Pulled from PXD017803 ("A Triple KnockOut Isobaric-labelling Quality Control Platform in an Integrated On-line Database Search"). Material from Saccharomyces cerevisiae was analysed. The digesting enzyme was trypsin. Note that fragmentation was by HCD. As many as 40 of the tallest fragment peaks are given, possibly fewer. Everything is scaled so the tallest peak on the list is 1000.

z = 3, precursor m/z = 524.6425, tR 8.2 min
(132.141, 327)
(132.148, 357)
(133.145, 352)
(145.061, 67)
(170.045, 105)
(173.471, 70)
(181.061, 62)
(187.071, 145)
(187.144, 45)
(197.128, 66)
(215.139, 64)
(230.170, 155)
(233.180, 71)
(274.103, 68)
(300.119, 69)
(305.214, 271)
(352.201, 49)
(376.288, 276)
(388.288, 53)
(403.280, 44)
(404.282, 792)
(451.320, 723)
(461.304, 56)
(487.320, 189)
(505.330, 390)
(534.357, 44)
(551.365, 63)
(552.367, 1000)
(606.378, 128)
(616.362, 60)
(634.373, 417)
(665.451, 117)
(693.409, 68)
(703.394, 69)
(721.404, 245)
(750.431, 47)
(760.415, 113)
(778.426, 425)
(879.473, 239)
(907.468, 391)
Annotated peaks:
  552.37 y(2)
  404.28 b(1)
  451.32 y(1)
  778.43 b(5)
  634.37 b(3)
  907.47 b(6)
  505.33 b(2)
  376.29 a(1)
  305.21 tag ion
  721.40 b(4)
  879.47 a(6)
  487.32 b(2)-H2O
  187.07 GE internal
  606.38 a(3)
  665.45 y(3)
  760.42 b(5)-H2O
  703.39 b(4)-H2O
  274.10 ESG internal
  693.41 a(4)
  145.06 SG internal
  197.13 IT-H2O internal
  215.14 IT internal
  616.36 b(3)-H2O
  750.43 a(5)
  187.14 IT-CO internal
  534.36 y(2)-H2O
Plausible peptides:
- (+304.21)-VTESGEITK(+304.21): confident
Chemical formula: C54[13C]14H118N16[15N]2O23
Theoretical neutral mass: 1570.9028 Da
Share of listed intensity explained: 78%
Backbone bonds with an ion: 8 of 8
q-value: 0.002
Neutral mass: 1570.906 Da